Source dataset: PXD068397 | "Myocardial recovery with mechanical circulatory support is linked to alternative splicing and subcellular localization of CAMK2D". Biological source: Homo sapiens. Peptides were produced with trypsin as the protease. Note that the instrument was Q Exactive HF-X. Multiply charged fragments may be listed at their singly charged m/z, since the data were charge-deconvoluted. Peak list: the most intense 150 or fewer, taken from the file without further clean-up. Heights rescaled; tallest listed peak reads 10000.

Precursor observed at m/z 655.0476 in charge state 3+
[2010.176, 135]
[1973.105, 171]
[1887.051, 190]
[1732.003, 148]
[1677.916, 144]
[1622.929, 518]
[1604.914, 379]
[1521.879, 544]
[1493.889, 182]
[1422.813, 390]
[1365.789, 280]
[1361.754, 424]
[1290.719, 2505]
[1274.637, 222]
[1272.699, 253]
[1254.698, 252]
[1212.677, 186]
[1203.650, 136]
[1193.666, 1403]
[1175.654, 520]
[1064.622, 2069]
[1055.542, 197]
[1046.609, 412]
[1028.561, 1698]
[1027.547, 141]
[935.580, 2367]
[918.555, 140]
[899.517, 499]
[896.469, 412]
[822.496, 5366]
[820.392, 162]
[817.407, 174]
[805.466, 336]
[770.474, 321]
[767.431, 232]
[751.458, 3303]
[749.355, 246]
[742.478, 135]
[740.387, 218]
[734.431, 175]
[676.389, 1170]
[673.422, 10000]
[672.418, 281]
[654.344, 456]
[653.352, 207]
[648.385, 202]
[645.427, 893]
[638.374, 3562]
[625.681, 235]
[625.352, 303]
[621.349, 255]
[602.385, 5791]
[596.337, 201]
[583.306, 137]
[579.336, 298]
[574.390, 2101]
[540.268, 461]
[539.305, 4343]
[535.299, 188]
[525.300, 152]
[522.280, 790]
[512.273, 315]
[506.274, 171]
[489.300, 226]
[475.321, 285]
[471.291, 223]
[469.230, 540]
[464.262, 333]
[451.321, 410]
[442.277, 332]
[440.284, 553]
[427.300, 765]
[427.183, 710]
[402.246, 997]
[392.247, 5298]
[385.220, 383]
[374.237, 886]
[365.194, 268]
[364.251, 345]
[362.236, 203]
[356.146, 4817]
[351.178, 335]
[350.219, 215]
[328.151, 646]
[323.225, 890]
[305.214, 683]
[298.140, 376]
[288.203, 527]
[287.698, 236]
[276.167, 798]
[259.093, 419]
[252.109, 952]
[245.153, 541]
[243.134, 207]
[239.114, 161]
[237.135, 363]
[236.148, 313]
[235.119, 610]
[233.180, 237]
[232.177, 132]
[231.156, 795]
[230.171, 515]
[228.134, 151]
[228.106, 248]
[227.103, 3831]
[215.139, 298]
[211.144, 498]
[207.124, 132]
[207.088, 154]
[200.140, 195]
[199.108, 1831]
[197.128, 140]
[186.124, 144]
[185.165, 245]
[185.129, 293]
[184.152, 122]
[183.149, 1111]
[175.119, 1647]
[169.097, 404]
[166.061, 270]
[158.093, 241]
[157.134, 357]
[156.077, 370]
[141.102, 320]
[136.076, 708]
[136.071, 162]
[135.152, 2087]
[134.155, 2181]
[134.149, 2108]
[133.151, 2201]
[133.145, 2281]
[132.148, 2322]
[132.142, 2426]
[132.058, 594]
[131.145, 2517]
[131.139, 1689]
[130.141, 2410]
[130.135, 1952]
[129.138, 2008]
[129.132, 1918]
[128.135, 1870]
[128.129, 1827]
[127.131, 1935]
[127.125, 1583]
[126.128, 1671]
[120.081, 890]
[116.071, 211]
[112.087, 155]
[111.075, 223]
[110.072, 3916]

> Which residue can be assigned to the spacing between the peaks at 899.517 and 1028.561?
Difference 129.044, in line with glutamate (E) (residue mass 129.043).

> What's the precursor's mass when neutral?
The neutral mass is 1962.121 Da, from (m/z − 1.00728) × 3.

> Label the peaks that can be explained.
175.119 y1, 288.203 y2, 402.246 y3, 539.305 y4, 638.374 y5, 751.458 y6, 822.496 y7, 935.580 y8, 1064.622 y9, 1193.666 y10, 1290.719 y11, 1361.754 y12, 392.247 b1, 489.300 b2, 602.385 b3, 673.422 b4, 770.474 b5, 899.517 b6, 1028.561 b7, 1212.677 b9, 158.093 y1-NH3, 385.220 y3-NH3, 522.280 y4-NH3, 621.349 y5-NH3, 734.431 y6-NH3, 805.466 y7-NH3, 918.555 y8-NH3, 1046.609 y9-H2O, 1175.654 y10-H2O, 1272.699 y11-H2O, 471.291 b2-H2O, 364.251 a1, 574.390 a3, 645.427 a4, 742.478 a5, 141.102 int. AP-CO, 157.134 int. IA-CO, 169.097 int. AP, 183.149 int. PI-CO, 185.129 int. IA, 199.108 int. PE-CO, 200.140 int. NL-CO, 211.144 int. PI, 215.139 int. EL-CO, 227.103 int. PE, 228.134 int. NL, 237.135 int. VH, 243.134 int. EL, 252.109 int. HN, 259.093 int. EE, 298.140 int. APE, 350.219 int. LVH, 351.178 int. VHN, 356.146 int. PEE, 365.194 int. HNL, 427.183 int. APEE, 464.262 int. LVHN, 469.230 int. PEEL, 540.268 int. PEELA, 653.352 int. PEELAL, 110.072 H immonium, 112.087 R-NH3 immonium, 305.214 intact tag, 126.128 reporter ion, 127.125 reporter ion, 127.131 reporter ion, 128.129 reporter ion, 128.135 reporter ion, 129.132 reporter ion, 129.138 reporter ion, 130.135 reporter ion, 130.141 reporter ion, 131.139 reporter ion, 131.145 reporter ion, 132.142 reporter ion, 132.148 reporter ion, 133.145 reporter ion, 133.151 reporter ion, 134.149 reporter ion, 134.155 reporter ion, 135.152 reporter ion, 111.075 H immonium M+1, 184.152 int. PI-CO M+1, 228.106 int. PE M+1

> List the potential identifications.
[TMTpro]-SPIAPEELALVHNLR
How sure: 99%